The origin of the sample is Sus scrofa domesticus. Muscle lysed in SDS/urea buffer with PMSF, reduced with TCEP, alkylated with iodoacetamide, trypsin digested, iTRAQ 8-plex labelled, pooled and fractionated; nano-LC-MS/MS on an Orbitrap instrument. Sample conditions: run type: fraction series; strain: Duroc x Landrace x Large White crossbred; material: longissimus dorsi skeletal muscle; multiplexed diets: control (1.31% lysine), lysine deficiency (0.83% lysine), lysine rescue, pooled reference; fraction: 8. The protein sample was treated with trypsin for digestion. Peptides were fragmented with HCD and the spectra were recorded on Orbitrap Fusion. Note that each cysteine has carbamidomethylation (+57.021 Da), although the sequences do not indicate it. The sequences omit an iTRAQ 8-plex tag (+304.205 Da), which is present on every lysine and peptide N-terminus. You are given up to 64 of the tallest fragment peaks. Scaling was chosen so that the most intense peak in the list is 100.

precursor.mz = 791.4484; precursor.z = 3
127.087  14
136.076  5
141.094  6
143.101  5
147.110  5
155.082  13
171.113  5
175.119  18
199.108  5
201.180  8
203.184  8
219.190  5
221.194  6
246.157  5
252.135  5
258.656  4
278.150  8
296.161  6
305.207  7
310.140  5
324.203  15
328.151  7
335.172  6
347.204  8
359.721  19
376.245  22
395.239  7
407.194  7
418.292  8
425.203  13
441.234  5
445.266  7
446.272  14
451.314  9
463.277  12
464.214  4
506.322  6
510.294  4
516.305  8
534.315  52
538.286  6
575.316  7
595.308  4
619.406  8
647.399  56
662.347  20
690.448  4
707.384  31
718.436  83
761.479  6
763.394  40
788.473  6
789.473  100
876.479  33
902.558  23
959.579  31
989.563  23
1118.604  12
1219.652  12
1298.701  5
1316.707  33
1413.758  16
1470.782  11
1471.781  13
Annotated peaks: 127.087 = int GP-CO, 155.082 = int GP, 171.113 = int IG, 175.119 = y1, 199.108 = int PT, 246.157 = y2, 252.135 = int GPP, 278.150 = int PPT-H2O, 296.161 = int PPT, 310.140 = int PTE-H2O, 328.151 = int PTE, 347.204 = y3, 376.245 = b1, 425.203 = int PPTE, 441.234 = int PTEL, 445.266 = b2-H2O, 446.272 = y4, 463.277 = b2, 506.322 = a3, 516.305 = b3-H2O, 534.315 = b3, 538.286 = int PPTEL, 575.316 = y5, 619.406 = a4, 647.399 = b4, 662.347 = y6, 690.448 = a5, 707.384 = y13(2+), 718.436 = b5, 761.479 = a6, 763.394 = y7, 789.473 = b6, 876.479 = y8, 902.558 = b7, 959.579 = b8, 989.563 = y9, 1118.604 = y10, 1219.652 = y11, 1298.701 = y12-H2O, 1316.707 = y12, 1413.758 = y13, 1470.782 = y14, 1471.781 = y14 13C
Sequence: ASALAAIGPPTELLTSEVTAR (99%)
Elemental formula: C97[13C]7H178N27[15N]O34; Theoretical neutral mass: 2371.3265 Da; Measured neutral mass: 2371.323 Da; Residues whose order the peaks leave open: none